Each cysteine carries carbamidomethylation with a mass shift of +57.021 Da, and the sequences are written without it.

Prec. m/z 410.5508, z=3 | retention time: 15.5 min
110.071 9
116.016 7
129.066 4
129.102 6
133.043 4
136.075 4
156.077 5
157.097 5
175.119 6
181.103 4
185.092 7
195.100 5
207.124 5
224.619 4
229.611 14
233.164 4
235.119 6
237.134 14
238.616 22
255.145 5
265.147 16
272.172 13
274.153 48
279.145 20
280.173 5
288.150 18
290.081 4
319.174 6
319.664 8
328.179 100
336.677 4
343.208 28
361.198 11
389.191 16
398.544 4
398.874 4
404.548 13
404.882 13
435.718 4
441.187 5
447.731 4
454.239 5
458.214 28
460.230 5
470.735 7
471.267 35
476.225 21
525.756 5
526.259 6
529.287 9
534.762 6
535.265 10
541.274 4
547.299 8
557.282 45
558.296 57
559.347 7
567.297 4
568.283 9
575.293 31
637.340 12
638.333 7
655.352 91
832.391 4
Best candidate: PGPHSVPSQAPR
Confidence: confident
Modifications: none; Precursor mass error: -0.6 ppm; Matched intensity: 75%; Bond coverage: 8 of 11; Neutral mass: 1228.631 Da
Peaks accounted for:
  110.071 immonium H
  157.097 internal PS-CO
  175.119 y1
  185.092 internal PS
  195.100 b4²⁺
  207.124 internal PH-CO
  229.611 b5-H2O²⁺
  235.119 internal PH
  238.616 b5²⁺
  255.145 y2-NH3
  272.172 y2
  279.145 b6-H2O²⁺
  288.150 b6²⁺
  319.174 y6-H2O²⁺
  319.664 y6-NH3²⁺
  328.179 y6²⁺
  336.677 b7²⁺
  343.208 y3
  361.198 a4
  389.191 b4
  404.548 parent-H2O³⁺
  404.882 parent-H2O³⁺ iso1
  454.239 y4-NH3
  458.214 b5-H2O
  470.735 b10-H2O²⁺
  471.267 y4
  476.225 b5
  541.274 y5-NH3
  547.299 a6
  557.282 b6-H2O
  558.296 y5
  575.293 b6
  637.340 y6-H2O
  655.352 y6

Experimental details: Experimental condition: run type: standard. Ion dissociation was performed by HCD. Source: synthetic peptides.